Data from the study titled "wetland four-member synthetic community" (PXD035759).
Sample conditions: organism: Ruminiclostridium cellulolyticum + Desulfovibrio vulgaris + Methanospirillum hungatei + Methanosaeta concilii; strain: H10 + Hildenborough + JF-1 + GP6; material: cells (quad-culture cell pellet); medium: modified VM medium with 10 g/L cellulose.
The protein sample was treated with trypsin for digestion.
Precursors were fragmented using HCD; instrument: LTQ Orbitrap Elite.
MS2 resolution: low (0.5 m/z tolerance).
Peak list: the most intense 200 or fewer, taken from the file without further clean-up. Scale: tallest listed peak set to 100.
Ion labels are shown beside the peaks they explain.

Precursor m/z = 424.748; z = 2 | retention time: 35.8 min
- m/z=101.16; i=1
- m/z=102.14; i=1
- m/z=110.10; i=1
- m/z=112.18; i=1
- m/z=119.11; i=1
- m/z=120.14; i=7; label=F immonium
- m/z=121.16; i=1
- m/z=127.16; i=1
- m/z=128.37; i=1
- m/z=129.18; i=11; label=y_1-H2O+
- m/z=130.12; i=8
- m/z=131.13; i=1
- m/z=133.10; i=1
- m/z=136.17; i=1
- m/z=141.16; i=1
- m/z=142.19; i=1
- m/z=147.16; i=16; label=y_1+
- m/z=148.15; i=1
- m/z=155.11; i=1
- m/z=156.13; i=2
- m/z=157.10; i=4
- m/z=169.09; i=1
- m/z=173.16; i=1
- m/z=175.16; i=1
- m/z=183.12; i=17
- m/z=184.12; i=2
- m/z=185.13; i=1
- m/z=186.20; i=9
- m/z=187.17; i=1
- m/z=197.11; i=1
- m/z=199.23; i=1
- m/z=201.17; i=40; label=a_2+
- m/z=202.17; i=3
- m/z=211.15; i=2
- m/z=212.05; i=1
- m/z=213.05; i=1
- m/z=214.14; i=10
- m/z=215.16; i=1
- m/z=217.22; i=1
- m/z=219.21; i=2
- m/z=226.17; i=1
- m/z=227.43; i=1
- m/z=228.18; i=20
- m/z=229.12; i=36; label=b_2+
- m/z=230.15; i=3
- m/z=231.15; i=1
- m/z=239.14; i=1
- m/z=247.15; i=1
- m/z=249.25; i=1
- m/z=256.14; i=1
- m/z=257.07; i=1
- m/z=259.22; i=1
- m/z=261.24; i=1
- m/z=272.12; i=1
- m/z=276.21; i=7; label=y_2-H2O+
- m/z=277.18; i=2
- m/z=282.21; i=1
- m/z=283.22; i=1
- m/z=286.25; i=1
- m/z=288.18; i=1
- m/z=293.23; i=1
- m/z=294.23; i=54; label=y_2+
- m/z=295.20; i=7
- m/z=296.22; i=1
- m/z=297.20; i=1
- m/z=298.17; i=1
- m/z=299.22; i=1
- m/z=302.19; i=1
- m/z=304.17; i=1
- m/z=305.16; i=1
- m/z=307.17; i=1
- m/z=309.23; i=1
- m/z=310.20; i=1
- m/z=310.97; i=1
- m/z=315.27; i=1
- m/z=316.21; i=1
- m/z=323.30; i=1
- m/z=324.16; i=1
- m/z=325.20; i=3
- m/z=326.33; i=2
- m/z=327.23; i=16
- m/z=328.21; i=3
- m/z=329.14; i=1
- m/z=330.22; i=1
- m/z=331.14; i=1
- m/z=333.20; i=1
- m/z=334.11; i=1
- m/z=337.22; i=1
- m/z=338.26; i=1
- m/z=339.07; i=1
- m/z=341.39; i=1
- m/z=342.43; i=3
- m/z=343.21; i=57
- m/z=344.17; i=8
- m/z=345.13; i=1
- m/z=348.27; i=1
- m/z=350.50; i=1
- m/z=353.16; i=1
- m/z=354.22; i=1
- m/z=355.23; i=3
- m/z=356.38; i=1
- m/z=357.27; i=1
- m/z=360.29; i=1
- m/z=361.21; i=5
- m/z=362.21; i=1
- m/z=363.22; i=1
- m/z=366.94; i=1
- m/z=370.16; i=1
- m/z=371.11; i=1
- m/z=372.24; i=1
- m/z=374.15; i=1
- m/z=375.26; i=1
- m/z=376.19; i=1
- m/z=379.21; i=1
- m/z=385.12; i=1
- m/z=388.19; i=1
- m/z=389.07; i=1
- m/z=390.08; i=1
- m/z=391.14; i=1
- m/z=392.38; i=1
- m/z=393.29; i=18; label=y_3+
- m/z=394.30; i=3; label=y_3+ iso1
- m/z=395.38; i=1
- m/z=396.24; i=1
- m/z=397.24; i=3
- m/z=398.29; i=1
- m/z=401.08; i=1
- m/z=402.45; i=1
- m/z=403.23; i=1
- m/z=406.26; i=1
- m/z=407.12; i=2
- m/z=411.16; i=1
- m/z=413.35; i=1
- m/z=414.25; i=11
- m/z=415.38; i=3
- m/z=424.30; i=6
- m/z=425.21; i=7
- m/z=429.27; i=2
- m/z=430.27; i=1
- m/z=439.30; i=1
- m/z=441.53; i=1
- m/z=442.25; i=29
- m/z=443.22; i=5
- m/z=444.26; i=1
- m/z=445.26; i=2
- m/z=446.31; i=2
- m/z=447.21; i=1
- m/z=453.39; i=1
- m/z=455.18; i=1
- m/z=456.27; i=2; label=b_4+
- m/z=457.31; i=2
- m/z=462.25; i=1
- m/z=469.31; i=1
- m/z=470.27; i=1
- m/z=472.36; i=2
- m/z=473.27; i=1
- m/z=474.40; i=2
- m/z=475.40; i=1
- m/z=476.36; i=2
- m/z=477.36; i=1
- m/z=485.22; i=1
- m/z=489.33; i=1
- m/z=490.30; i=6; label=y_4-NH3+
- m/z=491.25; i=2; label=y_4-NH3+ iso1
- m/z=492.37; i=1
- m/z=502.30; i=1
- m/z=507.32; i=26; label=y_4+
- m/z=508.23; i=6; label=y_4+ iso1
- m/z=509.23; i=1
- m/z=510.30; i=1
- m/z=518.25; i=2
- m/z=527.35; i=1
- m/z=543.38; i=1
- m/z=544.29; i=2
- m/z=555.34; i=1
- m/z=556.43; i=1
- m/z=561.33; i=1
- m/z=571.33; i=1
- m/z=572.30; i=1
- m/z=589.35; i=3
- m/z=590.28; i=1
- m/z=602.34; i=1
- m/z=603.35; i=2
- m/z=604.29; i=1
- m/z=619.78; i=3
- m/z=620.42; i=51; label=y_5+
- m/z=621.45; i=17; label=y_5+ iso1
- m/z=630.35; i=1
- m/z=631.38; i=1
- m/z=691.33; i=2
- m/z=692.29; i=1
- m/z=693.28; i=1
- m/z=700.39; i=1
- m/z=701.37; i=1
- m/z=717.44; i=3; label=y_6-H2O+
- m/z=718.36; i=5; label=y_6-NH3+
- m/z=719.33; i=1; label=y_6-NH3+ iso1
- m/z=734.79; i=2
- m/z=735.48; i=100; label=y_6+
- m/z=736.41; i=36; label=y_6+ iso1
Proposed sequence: IDINVFK, 0.99
Mods: none
Elemental formula: C40H65N9O11
Intensity explained: 54%
Backbone bonds with an ion: 6 of 6
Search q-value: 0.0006
Neutral mass: 847.481 Da
Order not shown by the fragments: none